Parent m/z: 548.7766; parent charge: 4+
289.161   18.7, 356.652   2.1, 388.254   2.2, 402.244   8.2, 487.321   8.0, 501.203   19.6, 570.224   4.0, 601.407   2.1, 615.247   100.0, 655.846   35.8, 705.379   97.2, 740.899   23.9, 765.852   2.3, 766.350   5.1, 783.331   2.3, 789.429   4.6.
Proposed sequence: RNDDNPAVTDRFELFIGGR
Estimated confidence: highly likely
Formula: C94H146N30O31
Error: +0.1 ppm
Share of listed intensity explained: 94%
Protein match: Lysine--tRNA ligase (lysS, Q88MS3)
Protein positions: 398-416
Protein's organism: Pseudomonas putida
Precursor neutral mass: 2191.077 Da
Peak assignments:
* 289.161 = y3+
* 402.244 = y4+
* 655.846 = y11++
* 705.379 = y12++
* 740.899 = y13++
* 789.429 = y14++
* 501.203 = b4+
* 615.247 = b5+
* 356.652 = b6++
* 783.331 = b7+
* 765.852 = b13++

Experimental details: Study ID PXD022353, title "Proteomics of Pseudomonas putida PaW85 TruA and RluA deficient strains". In terms of species, the sample is from Pseudomonas putida KT2440. Protein cleavage by trypsin. The instrument was LTQ Orbitrap XL.